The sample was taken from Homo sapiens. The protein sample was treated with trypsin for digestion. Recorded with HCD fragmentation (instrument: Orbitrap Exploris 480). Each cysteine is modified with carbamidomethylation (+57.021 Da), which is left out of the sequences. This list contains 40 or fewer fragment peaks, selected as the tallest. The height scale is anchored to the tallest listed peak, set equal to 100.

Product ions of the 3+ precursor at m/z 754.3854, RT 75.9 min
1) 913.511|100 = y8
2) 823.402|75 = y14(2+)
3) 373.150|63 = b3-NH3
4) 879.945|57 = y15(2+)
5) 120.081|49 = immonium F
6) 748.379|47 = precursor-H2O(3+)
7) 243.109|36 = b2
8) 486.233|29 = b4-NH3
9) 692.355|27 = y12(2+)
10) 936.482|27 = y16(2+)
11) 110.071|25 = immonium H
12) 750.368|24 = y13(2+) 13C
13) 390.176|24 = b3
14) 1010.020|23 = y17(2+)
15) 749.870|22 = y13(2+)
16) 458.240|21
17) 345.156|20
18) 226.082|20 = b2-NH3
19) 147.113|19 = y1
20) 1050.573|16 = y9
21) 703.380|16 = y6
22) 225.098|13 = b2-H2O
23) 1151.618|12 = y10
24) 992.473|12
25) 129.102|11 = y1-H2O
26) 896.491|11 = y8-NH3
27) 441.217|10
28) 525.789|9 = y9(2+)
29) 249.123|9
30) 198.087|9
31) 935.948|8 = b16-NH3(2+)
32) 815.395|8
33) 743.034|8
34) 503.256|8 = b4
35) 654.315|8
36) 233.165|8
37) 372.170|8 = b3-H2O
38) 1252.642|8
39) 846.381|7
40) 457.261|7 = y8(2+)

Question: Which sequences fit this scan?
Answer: QNFLLFDMTTHPLTNNNIK, secure, 99%

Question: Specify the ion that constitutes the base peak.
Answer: m/z 913.511: y8, the last 8 residues (PLTNNNIK), charge 1+.

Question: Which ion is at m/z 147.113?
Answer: m/z 147.113 is labelled y1, which refers to the last residue (K), charge 1+.